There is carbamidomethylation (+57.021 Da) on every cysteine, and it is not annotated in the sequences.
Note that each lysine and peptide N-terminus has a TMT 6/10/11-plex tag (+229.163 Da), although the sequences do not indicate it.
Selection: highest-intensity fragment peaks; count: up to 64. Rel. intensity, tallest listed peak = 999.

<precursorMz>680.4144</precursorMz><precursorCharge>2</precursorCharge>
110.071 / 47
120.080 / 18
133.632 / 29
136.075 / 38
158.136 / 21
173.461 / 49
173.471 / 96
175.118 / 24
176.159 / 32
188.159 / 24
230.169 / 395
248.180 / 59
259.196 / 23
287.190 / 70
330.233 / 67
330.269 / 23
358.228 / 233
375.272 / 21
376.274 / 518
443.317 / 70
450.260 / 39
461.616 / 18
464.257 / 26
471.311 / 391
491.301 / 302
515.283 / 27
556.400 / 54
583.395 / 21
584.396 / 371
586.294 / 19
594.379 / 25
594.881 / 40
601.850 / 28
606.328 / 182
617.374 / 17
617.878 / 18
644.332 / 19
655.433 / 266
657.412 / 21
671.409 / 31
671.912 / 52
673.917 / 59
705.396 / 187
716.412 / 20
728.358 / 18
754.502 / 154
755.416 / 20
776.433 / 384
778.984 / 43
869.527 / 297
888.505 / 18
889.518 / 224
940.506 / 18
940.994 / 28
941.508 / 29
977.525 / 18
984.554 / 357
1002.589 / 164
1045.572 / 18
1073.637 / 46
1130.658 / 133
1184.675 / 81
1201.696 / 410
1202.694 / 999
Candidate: GALIAVDDK 99%
Modifications: only the fixed ones
Formula: C55[13C]8H108N12[15N]2O18
Theoretical neutral mass: 1358.8175 Da
Error: -2.4 ppm
Share of listed intensity explained: 61%
Bonds covered: 8 of 8
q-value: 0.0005
Source protein: Glutamate dehydrogenase (CTHT_0027970, G0S7F6)
Location: 253-261
Protein's organism: Chaetomium thermophilum
Measured neutral mass: 1358.814 Da
Order taken from the database: none
Ions assigned:
110.071 / 47 = none
120.080 / 18 = none
133.632 / 29 = none
136.075 / 38 = none
158.136 / 21 = none
173.461 / 49 = none
173.471 / 96 = none
175.118 / 24 = none
176.159 / 32 = none
188.159 / 24 = none
230.169 / 395 = tag ion
248.180 / 59 = none
259.196 / 23 = a1
287.190 / 70 = b1
330.233 / 67 = a2
330.269 / 23 = none
358.228 / 233 = b2
375.272 / 21 = none
376.274 / 518 = y1
443.317 / 70 = a3
450.260 / 39 = none
461.616 / 18 = none
464.257 / 26 = none
471.311 / 391 = b3
491.301 / 302 = y2
515.283 / 27 = none
556.400 / 54 = a4
583.395 / 21 = none
584.396 / 371 = b4
586.294 / 19 = none
594.379 / 25 = none
594.881 / 40 = none
601.850 / 28 = none
606.328 / 182 = y3
617.374 / 17 = none
617.878 / 18 = none
644.332 / 19 = none
655.433 / 266 = b5
657.412 / 21 = none
671.409 / 31 = precursor-H2O 2+
671.912 / 52 = none
673.917 / 59 = none
705.396 / 187 = y4
716.412 / 20 = none
728.358 / 18 = none
754.502 / 154 = b6
755.416 / 20 = none
776.433 / 384 = y5
778.984 / 43 = none
869.527 / 297 = b7
888.505 / 18 = none
889.518 / 224 = y6
940.506 / 18 = none
940.994 / 28 = none
941.508 / 29 = none
977.525 / 18 = none
984.554 / 357 = b8
1002.589 / 164 = none
1045.572 / 18 = none
1073.637 / 46 = y8
1130.658 / 133 = none
1184.675 / 81 = none
1201.696 / 410 = none
1202.694 / 999 = none

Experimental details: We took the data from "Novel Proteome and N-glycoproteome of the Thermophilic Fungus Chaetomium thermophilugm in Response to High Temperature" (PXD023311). Source organism: Thermochaetoides thermophila. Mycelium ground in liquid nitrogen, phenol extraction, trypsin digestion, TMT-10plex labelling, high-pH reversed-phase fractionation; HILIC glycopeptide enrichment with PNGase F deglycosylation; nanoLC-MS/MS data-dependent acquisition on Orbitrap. Experimental condition: strain: CGMCC 3.17990; material: mycelium; medium: CCM medium; time: 3 days growth; temperature: 30, 50 and 55 °C mixed in one TMT set; fraction: 16. The protein sample was treated with trypsin for digestion. Instrument: Q Exactive Plus (fragmentation by HCD).